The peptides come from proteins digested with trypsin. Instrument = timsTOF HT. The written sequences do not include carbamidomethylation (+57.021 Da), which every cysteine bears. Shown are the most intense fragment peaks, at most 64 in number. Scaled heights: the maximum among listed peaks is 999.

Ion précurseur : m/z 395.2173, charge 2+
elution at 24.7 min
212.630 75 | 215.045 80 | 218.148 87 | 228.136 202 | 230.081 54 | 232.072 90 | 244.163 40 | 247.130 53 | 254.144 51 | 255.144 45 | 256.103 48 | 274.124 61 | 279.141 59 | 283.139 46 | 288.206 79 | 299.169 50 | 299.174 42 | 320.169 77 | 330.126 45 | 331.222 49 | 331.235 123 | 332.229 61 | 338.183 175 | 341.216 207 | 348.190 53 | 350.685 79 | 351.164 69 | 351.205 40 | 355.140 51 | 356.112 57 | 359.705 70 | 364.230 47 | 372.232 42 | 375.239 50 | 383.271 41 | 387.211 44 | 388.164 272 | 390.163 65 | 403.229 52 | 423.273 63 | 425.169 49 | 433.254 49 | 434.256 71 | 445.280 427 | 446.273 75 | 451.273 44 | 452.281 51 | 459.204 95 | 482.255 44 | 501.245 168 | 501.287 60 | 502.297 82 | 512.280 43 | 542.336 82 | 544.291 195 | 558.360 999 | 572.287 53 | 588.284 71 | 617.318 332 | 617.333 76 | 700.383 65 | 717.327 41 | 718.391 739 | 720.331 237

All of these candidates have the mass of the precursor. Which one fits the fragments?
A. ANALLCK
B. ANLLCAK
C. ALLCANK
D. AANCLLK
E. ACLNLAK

ACLNLAK (E). Matched b and y ions: 2 for A, 5 for B, 2 for C, 2 for D and 9 for E.

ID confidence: fairly high, 95%
Explained peaks:
m/z 218.15: y2
m/z 331.24: y3
m/z 445.28: y4
m/z 558.36: y5
m/z 718.39: y6
m/z 359.71: y6++
m/z 232.07: b2
m/z 459.20: b4
m/z 572.29: b5
m/z 544.29: a5
m/z 299.17: int NLA
m/z 341.22: int LNL
m/z 388.16: int CLN